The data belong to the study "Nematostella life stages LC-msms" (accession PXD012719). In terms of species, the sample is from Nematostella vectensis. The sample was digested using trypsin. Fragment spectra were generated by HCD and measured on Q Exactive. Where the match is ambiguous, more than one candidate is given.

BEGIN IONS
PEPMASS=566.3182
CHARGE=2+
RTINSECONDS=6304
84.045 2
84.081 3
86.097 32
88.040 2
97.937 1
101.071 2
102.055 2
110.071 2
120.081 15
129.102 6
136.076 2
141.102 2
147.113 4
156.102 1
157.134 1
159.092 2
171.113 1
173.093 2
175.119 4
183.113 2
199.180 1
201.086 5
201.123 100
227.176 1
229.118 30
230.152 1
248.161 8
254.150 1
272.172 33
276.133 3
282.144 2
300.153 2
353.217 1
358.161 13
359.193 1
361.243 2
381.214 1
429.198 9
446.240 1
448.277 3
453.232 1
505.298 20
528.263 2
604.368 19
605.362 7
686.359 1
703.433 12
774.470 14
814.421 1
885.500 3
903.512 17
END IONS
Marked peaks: 201.123: a2 | 86.097: immonium L/I | 229.118: b2 | 505.298: y5 | 604.368: y6 | 903.512: y9 | 774.470: y8 | 358.161: b3 | 703.433: y7 | 429.198: b4 | 248.161: y2 | 129.102: y1-H2O | 201.086: internal EA | 147.113: y1 | 448.277: y4 | 84.081: immonium K-NH3 | 885.500: y9-H2O | 361.243: y3 | 528.263: b5 | 300.153: internal EAV | 173.093: internal EA-CO | 84.045: immonium E-H2O | 282.144: internal EAV-H2O | 102.055: immonium E | 88.040: a1 | 171.113: internal AV | 359.193: internal GSLT | 230.152: y2-H2O
Best hit: DIEAVVGSLTK - confident
Modified residues: none | Calculated monoisotopic mass: 1130.6183 Da | Mass error: +3.1 ppm | Intensity explained: 78% | Bonds covered: 9 of 10 | Organism: Nematostella vectensis